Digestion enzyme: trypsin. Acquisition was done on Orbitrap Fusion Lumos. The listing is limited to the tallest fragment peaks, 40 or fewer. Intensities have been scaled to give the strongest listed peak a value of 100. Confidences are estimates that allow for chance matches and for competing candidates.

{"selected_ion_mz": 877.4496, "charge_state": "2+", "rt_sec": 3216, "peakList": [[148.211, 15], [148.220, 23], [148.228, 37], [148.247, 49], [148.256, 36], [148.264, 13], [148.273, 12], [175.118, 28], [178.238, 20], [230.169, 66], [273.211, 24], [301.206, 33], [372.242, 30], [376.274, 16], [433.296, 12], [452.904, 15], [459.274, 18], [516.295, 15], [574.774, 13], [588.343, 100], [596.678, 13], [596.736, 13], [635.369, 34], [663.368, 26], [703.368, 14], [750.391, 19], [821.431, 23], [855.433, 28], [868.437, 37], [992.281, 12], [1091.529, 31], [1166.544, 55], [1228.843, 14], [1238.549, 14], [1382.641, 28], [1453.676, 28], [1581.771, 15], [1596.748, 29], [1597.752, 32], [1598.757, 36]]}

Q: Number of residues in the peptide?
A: It contains 15 residues.

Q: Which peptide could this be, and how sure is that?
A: [+229.1629]-AASGFSATEDAQTLR
Confidence: near certain, 99%
Close rivals: none in contention

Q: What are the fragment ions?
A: y1 = 175.118; y5 = 588.343; y6 = 703.368; y10 = 1091.529; y13 = 1382.641; y14 = 1453.676; b1 = 301.206; b2 = 372.242; b3 = 459.274; b4 = 516.295; b5 = 663.368; b6 = 750.391; b7 = 821.431; b10 = 1166.544; a1 = 273.211; a5 = 635.369; precursor-H2O^2 = 868.437; whole tag = 230.169

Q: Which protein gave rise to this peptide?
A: Annexin (ANXA5, A0ABI7ZFW7), residues 31 to 45.

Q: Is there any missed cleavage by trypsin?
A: Missed cleavages: none.